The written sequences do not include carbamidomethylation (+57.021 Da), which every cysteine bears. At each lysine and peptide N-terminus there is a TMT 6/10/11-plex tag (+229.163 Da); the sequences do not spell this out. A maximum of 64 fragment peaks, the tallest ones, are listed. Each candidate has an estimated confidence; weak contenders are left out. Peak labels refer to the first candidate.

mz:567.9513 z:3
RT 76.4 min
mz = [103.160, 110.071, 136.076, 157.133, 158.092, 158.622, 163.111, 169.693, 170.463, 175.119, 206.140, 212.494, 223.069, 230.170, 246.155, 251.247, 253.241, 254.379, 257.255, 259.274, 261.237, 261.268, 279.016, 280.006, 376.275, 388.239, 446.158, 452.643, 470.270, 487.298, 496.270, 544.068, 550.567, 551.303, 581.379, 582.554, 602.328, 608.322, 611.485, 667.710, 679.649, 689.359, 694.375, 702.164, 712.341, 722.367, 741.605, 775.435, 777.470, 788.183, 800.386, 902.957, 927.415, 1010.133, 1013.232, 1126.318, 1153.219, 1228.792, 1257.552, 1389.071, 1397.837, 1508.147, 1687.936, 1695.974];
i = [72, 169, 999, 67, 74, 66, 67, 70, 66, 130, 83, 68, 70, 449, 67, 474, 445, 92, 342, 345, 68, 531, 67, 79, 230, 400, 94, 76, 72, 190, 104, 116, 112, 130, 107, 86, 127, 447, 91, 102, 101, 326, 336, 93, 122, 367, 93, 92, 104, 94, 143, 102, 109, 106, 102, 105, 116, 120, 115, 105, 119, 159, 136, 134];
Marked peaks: y1 (175.119) | y2 (246.155) | y4 (487.298) | y5 (602.328) | y6 (689.359) | b2 (388.239) | b3 (551.303) | b4 (608.322) | b5 (722.367) | y1-17 (158.092) | y4-17 (470.270) | y7-17 (800.386) | a5 (694.375) | Y immonium (136.076) | whole tag (230.170)
Top candidate: SAYGNYQSDQIAR
Probability correct: 0.99
Lower-ranked matches: none close
Molecular formula: C70[13C]4H113N20[15N]O25
Intensity explained: 39%
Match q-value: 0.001
Source protein: Cilia- and flagella-associated protein 77 (MGAL_10B044027, A0A8B6F8W6)
Protein's organism: Mytilus galloprovincialis
Observed mass: 1700.832 Da
Residues whose order the peaks leave open: S1-A2, Y6-Q7, Q10-I11

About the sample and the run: Species of origin: Mytilus galloprovincialis. The sample: run type: fraction series; material: gills; mixed conditions: control, solvent control (acetone) and TDCPP 10 µg/L at 7 and 28 days; extract: high pH reversed-phase peptide fraction; fraction: fraction 2. Proteins were subjected to digestion with trypsin. Spectrometer: LTQ Orbitrap Elite.